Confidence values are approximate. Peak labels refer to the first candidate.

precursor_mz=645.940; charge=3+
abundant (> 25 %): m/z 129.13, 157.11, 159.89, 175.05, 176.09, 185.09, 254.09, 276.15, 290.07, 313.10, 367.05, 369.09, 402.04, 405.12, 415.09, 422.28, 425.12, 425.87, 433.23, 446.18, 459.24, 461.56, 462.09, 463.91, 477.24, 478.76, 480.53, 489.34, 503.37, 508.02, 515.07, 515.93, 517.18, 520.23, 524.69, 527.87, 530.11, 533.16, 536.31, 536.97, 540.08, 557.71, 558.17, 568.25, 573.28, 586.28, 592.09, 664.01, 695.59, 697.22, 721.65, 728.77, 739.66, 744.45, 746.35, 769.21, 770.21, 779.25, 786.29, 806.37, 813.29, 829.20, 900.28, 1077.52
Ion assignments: {"175.05": "y1", "290.07": "y2", "405.12": "y3", "558.17": "y9++", "568.25": "y4", "769.21": "y6", "900.28": "y7"}
Possible identities:
- QM(+15.99)TTIETSQMSNYDDR - very high
Formula: C76H122N22O33S2; Share of listed intensity explained: 15%; Bond coverage: 7 of 15; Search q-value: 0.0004; Protein's organism: Trichodesmium erythraeum; Residues the ladder does not order: Q1-T7, S8-Q9, S11-N12

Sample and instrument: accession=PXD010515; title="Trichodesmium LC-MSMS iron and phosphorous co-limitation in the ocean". Sample: Trichodesmium erythraeum IMS101. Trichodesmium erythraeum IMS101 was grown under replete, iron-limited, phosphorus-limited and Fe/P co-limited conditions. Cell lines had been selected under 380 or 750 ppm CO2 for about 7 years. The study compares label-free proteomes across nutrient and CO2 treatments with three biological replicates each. Sample details: strain: IMS101. The protease here was trypsin. Which instrument? Orbitrap Fusion. MS2 resolution: low (0.5 m/z tolerance).